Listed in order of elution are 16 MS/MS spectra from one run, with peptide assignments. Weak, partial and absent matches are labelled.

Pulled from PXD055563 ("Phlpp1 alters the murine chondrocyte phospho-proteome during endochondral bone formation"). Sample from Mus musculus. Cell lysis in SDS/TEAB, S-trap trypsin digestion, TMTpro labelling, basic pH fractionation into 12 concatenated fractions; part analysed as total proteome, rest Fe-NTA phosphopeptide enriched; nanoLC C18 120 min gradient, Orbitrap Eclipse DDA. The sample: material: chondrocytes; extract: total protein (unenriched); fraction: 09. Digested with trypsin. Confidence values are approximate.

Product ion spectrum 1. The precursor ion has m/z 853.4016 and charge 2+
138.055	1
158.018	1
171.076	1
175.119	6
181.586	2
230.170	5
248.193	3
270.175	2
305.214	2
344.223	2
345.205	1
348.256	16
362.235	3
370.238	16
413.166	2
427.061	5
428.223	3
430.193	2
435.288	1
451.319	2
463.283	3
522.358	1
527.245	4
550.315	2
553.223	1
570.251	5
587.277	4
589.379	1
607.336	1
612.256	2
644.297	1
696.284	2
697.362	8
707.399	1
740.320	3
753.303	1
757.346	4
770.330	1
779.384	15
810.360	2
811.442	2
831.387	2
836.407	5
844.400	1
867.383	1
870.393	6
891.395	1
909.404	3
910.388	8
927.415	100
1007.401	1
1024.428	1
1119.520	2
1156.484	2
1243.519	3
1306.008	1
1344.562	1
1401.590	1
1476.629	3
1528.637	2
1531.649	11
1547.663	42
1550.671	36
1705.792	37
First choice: (+304.21)-GTSGGDGP(+15.99)P(+15.99)GP(+15.99)P(+15.99)GER (fair)
Ion assignments:
y9 927.415
precursor 1705.792
b6 779.384
y9-NH3 910.388
y8 870.393
y1 175.119
b7 836.407
y5-NH3 570.251
y5 587.277
y7 757.346
b1 362.235
y9-H2O 909.404
b2 463.283
y7-NH3 740.320
y13 1243.519
b10 1119.520
P(+15.99)P(+15.99)GE internal 413.166
y12 1156.484
intact tag 305.214
b3 550.315
y14 1344.562
b4 607.336
precursor-H2O(2+) 844.400
GP(+15.99) internal 171.076
y10-H2O 1024.428
y6 644.297
a2 435.288

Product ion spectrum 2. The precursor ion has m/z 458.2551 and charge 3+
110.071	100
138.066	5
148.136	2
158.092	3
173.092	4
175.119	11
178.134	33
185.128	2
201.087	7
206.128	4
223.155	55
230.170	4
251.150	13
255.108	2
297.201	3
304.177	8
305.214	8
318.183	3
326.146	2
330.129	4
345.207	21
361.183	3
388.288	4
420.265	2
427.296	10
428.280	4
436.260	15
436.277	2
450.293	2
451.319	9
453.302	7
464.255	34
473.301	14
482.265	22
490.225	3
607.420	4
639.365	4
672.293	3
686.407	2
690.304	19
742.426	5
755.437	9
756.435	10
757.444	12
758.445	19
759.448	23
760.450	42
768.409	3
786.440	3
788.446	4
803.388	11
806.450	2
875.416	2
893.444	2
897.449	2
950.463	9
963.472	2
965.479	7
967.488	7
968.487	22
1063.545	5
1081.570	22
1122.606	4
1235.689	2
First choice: HIAEEADRK(+304.21) (tentative)
Ion assignments:
immonium H 110.071
a2 223.155
b2 251.150
y1 451.319
intact tag 305.214
b3-H2O 304.177
y7 1122.606
AEE internal 330.129
y2 607.420
y8 1235.689

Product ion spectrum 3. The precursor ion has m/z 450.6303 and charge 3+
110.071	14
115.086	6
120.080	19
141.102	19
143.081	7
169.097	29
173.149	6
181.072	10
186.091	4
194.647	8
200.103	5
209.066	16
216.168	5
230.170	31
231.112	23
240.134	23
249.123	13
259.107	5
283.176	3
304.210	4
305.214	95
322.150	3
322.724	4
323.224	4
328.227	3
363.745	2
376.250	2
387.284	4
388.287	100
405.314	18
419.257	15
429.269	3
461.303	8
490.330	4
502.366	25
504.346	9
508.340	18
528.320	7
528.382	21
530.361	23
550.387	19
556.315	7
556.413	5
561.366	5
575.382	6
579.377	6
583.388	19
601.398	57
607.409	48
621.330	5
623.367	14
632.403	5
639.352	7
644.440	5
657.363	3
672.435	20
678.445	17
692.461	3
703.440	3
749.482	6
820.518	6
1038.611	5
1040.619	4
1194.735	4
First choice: K(+304.21)PAAAGVK(+304.21) (fair)
Ion assignments:
intact tag 305.214
b3 601.398
y3 607.409
a2 502.366
PAA internal 240.134
b2 530.361
b4 672.435
b3-H2O 583.388
y2 550.387
a1 405.314
y4 678.445
y6 820.518
y5 749.482
a4 644.440
AAG internal 200.103
y3(2+) 304.210

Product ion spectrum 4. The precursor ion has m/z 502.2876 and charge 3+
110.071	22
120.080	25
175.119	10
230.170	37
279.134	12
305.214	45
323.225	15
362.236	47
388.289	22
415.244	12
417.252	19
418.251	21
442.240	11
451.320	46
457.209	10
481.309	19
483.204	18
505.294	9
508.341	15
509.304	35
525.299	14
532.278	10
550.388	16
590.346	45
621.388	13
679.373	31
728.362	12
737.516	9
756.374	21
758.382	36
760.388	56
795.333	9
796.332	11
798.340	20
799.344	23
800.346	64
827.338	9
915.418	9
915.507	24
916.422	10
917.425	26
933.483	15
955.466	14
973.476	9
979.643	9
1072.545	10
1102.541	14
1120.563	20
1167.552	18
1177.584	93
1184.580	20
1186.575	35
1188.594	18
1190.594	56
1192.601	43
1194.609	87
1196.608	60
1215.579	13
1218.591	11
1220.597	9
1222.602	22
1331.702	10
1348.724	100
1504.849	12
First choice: (+304.21)-GLDVEDVK(+304.21), carrying a sodium ion in place of a proton (+21.982 Da) at an undetermined site (tentative)
Ion assignments:
b1 362.236
y1 451.320
b3 590.346
intact tag 305.214
y5 915.507
y2 550.388
b6 955.466
precursor 1504.849

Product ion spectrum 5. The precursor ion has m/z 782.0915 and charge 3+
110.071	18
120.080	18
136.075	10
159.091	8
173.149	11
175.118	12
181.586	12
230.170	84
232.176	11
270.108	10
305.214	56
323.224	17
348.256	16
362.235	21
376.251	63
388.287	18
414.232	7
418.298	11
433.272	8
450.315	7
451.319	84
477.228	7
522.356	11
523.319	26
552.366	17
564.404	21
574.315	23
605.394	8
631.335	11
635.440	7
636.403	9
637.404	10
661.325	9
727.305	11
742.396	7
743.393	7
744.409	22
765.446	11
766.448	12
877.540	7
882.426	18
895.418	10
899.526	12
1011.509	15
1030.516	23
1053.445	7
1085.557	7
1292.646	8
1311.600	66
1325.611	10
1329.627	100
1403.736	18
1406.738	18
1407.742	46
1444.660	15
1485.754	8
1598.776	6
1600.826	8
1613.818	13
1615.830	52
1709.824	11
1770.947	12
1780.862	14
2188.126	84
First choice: (+304.21)-GPDGLTALEATDNQAIK(+304.21) and a sodium ion in place of a proton (+21.982 Da), position not fixed by the fragments (good)
Protein's organism: Mus musculus
Ion assignments:
y1 451.319
intact tag 305.214
b3 574.315
b1 362.235
y2 564.404
b15 1780.862
y14 1770.947
b14 1709.824
b4 631.335
y5 877.540
y3 635.440

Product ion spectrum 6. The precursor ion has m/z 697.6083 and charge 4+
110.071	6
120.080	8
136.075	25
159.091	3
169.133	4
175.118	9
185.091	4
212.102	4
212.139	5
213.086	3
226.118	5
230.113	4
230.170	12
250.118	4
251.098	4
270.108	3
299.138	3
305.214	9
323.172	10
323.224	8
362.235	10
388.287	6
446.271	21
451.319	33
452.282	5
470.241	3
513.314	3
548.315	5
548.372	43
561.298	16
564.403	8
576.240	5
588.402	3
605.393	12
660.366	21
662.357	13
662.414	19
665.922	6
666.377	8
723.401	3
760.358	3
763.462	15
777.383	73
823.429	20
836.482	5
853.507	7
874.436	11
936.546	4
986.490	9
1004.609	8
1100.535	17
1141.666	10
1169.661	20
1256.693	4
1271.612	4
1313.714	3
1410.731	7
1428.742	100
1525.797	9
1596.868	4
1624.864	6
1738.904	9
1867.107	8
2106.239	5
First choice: (+304.21)-GWNDPPQ(+0.98)FSYGLQTQTGGPK(+304.21) (good)
PTMs: a TMTpro tag on the N-terminus, deamidation on Q7 and a TMTpro tag on K20; Calculated monoisotopic mass: 2786.4161 Da; Precursor error: -4.3 ppm; Protein's organism: Mus musculus; Order not fixed by the main ion series: P6-Q7, F8-Q15
Ion assignments:
b4 777.383
y2 548.372
y1 451.319
immonium Y 136.075
y4 662.414
b7 1100.535
y5 763.462
b3 662.357
y3 605.393
b5 874.436
b1 362.235
intact tag 305.214
immonium F 120.080
b2 548.315
QT internal 230.113
GGP internal 212.102
DP-CO internal 185.091
DP internal 213.086
immonium W 159.091
b4-NH3 760.358

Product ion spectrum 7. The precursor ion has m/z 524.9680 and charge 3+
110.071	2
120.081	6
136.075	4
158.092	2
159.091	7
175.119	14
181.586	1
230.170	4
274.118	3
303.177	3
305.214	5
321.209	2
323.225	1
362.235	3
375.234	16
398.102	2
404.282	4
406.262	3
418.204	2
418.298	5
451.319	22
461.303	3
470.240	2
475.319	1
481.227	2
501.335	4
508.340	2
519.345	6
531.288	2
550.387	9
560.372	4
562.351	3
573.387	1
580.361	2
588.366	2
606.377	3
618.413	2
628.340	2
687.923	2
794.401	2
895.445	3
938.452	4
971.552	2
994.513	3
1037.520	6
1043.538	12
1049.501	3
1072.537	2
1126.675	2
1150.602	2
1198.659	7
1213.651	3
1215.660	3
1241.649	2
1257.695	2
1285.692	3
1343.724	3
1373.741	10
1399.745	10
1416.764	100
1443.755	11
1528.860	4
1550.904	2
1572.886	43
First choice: (+304.21)-TIVTTLQDSIR, carrying a sodium ion in place of a proton (+21.982 Da) at an undetermined site (good)
Protein's organism: Mus musculus
Ion assignments:
precursor 1572.886
y3 375.234
y1 175.119
b8 1198.659
b2 519.345
y9-NH3 1037.520
intact tag 305.214
y8-NH3 938.452
b2-H2O 501.335
b9 1285.692
b1 406.262
y10-NH3 1150.602
y1-NH3 158.092
b3 618.413
a9 1257.695

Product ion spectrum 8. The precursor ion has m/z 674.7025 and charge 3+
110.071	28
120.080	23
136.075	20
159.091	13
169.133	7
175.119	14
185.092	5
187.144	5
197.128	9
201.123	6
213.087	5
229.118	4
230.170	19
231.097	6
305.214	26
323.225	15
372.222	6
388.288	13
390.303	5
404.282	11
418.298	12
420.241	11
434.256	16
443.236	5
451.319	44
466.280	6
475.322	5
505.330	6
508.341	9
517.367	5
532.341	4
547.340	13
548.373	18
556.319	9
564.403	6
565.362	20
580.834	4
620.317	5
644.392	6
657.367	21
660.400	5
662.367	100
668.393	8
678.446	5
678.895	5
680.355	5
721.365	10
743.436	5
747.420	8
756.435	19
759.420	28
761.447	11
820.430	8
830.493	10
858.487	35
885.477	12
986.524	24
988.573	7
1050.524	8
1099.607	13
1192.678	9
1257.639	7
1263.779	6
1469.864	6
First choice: (+304.21)-ELDPVLTEVTLM(+15.99)NAR picked at isotope +1 (firm)
PTMs: a TMTpro tag on the N-terminus and oxidation on M12; Calculated monoisotopic mass: 2020.0835 Da; Protein's organism: Mus musculus; Order not fixed by the main ion series: T7-E8, L11-A14
Ion assignments:
b3 662.367
b5 858.487
b4 759.420
intact tag 305.214
y9-CH4SO 986.524
y6-CH4SO 657.367
y7-CH4SO 756.435
b1 434.256
y1 175.119
b2 547.340
y10-CH4SO 1099.607
y8-CH4SO 885.477
y6 721.365
a5 830.493
y5-CH4SO 556.319
y9 1050.524
y7 820.430
y5 620.317
y4-CH4SO 443.236

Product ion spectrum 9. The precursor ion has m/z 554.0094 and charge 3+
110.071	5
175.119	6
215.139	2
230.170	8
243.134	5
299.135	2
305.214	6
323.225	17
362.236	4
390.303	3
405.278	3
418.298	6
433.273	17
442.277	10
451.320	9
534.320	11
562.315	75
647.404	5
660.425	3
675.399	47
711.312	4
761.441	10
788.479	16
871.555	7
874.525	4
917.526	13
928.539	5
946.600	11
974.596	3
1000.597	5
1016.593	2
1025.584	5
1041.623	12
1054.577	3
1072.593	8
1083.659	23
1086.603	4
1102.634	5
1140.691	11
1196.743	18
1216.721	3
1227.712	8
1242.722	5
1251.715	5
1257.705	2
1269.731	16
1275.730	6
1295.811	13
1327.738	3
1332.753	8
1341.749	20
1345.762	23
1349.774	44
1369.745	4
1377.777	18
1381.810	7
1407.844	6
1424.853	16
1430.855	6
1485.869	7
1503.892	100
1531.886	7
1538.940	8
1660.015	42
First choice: no reliable match

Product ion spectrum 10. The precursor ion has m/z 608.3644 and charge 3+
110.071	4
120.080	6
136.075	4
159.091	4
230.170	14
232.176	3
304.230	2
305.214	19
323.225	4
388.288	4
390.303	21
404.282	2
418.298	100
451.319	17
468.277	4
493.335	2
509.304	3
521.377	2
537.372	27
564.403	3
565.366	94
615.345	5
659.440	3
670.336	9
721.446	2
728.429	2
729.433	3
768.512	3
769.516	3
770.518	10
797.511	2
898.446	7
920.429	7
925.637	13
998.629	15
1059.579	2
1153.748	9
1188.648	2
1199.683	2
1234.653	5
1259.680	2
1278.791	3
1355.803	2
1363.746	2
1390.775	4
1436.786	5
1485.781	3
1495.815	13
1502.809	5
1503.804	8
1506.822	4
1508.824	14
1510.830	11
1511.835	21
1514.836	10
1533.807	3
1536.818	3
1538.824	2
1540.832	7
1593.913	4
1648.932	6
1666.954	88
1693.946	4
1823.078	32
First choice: (+304.21)-YSDIDIILLK(+304.21) with a sodium ion in place of a proton (+21.982 Da) (unlocalised) (tentative)
Ion assignments:
precursor 1823.078
intact tag 305.214
y1 451.319
y7 1153.748
b3 670.336
b5 920.429
b1 468.277
immonium Y 136.075
y2 564.403
y9 1355.803
b8 1259.680

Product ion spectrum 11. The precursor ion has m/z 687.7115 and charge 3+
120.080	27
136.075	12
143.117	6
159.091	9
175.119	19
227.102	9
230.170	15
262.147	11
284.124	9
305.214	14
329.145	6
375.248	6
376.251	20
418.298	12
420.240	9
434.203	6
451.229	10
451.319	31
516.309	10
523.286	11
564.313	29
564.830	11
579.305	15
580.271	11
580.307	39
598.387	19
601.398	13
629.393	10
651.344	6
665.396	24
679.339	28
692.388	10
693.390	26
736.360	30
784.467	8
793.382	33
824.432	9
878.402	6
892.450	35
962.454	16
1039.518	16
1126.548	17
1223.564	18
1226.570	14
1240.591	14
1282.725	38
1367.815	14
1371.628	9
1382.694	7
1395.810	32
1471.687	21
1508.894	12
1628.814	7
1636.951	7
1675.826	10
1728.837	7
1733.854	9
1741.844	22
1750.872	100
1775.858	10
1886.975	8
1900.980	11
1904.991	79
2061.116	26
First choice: no reliable match

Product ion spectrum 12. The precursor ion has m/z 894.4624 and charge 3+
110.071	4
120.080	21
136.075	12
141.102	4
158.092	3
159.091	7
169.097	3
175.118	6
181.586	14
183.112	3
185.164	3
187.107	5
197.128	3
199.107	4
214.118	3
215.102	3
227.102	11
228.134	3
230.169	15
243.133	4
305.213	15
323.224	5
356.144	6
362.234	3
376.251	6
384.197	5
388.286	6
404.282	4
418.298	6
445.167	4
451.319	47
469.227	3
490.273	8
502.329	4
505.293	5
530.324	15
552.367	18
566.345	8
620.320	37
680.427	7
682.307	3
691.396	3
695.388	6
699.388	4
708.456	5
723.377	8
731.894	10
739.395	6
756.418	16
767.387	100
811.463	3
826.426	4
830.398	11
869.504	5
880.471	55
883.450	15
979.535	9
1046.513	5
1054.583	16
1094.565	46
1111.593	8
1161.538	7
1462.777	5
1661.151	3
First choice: (+304.21)-AEDFIVDVINVDYGMEDK(+304.21) picked at isotope +1 (firm)
PTMs: a TMTpro tag on the N-terminus and a TMTpro tag on K18; Calculated monoisotopic mass: 2679.3599 Da; Protein's organism: Mus musculus; Order not fixed by the main ion series: V8-V11
Ion assignments:
b4 767.387
b5 880.471
y1 451.319
b7 1094.565
b3 620.320
immonium F 120.080
y5 883.450
intact tag 305.213
immonium Y 136.075
b6 979.535
y2 566.345
y7 1161.538
b1 376.251
a4 739.395
y3 695.388
y6 1046.513
VD-CO internal 187.107
b2 505.293
y4 826.426
VD internal 215.102
NV internal 214.118
IN internal 228.134

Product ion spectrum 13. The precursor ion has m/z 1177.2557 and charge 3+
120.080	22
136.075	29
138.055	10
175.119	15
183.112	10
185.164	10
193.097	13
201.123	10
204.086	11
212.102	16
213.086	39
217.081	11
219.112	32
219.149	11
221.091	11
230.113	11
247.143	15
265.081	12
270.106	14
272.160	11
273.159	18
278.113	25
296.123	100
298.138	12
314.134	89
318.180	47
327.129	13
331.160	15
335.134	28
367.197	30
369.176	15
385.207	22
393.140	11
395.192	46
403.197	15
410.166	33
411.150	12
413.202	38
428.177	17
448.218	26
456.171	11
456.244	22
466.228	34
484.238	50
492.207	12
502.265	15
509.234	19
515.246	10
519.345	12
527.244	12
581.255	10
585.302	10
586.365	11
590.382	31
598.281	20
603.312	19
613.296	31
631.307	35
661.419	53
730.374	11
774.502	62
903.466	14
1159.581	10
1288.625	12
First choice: (+304.21)-TLAALPDQDSFYDVTDALEQQGMEALVQR picked at isotope +1 (good)
PTMs: a TMTpro tag on the N-terminus; Calculated monoisotopic mass: 3527.7415 Da; Protein's organism: Mus musculus; Order not fixed by the main ion series: T1-L2, P6-L18, G22-E24, A25-Q28
Ion assignments:
b5 774.502
b4 661.419
b3 590.382
immonium Y 136.075
immonium F 120.080
y1 175.119
y8 903.466
y11 1288.625
b2 519.345
y5 586.365
y10 1159.581

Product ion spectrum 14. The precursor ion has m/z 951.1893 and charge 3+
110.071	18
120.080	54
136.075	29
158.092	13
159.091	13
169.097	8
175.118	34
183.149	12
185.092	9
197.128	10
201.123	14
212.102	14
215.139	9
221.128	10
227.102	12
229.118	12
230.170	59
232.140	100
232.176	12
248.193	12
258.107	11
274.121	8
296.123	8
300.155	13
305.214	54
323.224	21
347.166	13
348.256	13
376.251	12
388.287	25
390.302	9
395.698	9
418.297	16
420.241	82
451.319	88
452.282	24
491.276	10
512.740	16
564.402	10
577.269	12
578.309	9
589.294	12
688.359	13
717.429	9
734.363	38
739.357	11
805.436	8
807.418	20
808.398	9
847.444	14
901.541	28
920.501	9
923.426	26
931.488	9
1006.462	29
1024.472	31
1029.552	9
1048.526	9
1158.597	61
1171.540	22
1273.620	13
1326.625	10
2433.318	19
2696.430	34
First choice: (+304.21)-N(+0.98)ANELSVLK(+304.21)DEVLEVLEDGR (firm)
PTMs: a TMTpro tag on the N-terminus, deamidation on N1 and a TMTpro tag on K9; Calculated monoisotopic mass: 2850.5472 Da; Precursor error: -0.4 ppm; Protein's organism: Mus musculus; Order not fixed by the main ion series: N3-E4, S6-K9, V12-E14, L16-E17
Ion assignments:
y2 232.140
b1 420.241
y10 1158.597
intact tag 305.214
b4 734.363
y1 175.118
b5 847.444
y1-NH3 158.092
y6 688.359
y3 347.166
y11 1273.620
y5 589.294
b2 491.276
y9 1029.552

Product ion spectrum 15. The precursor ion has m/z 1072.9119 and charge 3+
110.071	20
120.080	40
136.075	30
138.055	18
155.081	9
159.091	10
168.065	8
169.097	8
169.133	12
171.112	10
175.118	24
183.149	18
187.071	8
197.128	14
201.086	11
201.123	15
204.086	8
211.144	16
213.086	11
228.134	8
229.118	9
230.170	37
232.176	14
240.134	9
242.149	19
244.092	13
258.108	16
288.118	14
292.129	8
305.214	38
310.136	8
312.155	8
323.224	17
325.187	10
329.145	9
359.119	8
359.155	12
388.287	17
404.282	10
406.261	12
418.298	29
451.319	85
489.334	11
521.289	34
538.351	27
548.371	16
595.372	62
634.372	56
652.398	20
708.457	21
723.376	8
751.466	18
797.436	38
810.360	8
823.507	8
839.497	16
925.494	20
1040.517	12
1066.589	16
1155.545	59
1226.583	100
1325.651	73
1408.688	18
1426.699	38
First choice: (+304.21)-TN(+0.98)LYQDDAVTGEAAGLALGLVMLGSK(+304.21) (firm)
PTMs: a TMTpro tag on the N-terminus, deamidation on N2 and a TMTpro tag on K26; Calculated monoisotopic mass: 3215.7245 Da; Precursor error: -3.3 ppm; Protein's organism: Mus musculus; Order not fixed by the main ion series: G11-V21
Ion assignments:
b8 1226.583
y1 451.319
b9 1325.651
y3 595.372
b7 1155.545
b3 634.372
intact tag 305.214
b4 797.436
b10 1426.699
b2 521.289
immonium Y 136.075
y2 538.351
y4 708.457
b5 925.494
AGL internal 242.149
b10-H2O 1408.688
y5 839.497
GEA internal 258.108
VT internal 201.123
TGE internal 288.118
QD internal 244.092
b1 406.261
b6 1040.517
TGEA internal 359.155
EA internal 201.086
AV internal 171.112
GEAA internal 329.145
N(+0.98)L internal 229.118
YQ internal 292.129
DA internal 187.071
QDD internal 359.119

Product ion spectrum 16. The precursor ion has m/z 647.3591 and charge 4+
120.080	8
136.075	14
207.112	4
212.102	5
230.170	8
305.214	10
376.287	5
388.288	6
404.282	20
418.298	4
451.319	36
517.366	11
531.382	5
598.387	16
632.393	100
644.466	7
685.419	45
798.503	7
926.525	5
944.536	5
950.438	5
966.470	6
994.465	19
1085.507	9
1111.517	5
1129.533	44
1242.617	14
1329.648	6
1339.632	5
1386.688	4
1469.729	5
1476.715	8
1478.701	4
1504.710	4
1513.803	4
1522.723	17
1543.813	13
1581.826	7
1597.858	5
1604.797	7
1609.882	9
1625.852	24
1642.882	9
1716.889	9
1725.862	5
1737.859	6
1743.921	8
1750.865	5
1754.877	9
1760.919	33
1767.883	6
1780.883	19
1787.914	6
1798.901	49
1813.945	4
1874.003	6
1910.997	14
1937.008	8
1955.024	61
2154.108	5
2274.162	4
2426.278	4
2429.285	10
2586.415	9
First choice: no reliable match